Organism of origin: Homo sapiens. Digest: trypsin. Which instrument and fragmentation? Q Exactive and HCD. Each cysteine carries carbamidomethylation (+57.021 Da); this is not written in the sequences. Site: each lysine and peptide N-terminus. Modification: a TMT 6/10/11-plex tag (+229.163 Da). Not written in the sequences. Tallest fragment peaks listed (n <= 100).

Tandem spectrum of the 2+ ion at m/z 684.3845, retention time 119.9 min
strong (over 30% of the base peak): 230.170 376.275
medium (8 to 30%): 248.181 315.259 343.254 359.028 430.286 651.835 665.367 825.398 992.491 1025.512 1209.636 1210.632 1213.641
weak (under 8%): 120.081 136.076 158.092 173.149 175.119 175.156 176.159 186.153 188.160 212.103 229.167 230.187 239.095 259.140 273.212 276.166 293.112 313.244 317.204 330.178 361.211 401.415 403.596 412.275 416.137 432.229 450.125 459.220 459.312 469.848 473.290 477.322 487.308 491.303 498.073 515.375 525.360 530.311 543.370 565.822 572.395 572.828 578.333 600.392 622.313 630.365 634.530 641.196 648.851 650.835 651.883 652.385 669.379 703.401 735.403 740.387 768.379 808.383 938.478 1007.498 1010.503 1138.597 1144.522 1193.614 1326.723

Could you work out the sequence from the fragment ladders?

The precursor, m/z 684.3845 with charge state 2+, has neutral mass 1366.754 Da.

Start at 19.018 (water plus a proton) and follow the y series from the C-terminus:
y1 376.275: +357.257 = K(+229.16)
y2 491.303: +115.028 = D
y3 578.333: +87.030 = S
y4 665.367: +87.034 = S
y5 825.398: +160.031 = C(+57.02)
y6 938.478: +113.080 = L/I
y7 1025.512: +87.034 = S
From the end of the y ladder to the whole peptide (MH+): 342.25 = L/I with the terminal +229.16

b ladder as read from the N-terminus, with a proton (1.007) as the base:
b1 343.254: +342.247 = L/I with the terminal +229.16
b2 430.286: +87.032 = S
b3 543.370: +113.084 = L/I
b4 703.401: +160.031 = C(+57.02)
b 992.491: +289.090 = possibly C(+57.02) + E
MH+ minus water minus the last b ion: 357.26 = K(+229.16)

Peptide matched to the spectrum: ISICSSDK, computed mass 1366.753 Da. These steps cannot tell L from I.

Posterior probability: 99%
Matched peaks: 376.28 (y1) | 491.30 (y2) | 578.33 (y3) | 665.37 (y4) | 825.40 (y5) | 938.48 (y6) | 1025.51 (y7) | 343.25 (b1) | 430.29 (b2) | 543.37 (b3) | 703.40 (b4) | 992.49 (b7) | 473.29 (y2-H2O) | 1007.50 (y7-H2O) | 412.28 (b2-H2O) | 525.36 (b3-H2O) | 315.26 (a1) | 515.38 (a3) | 450.13 (internal CSSD) | 230.17 (cleaved tag)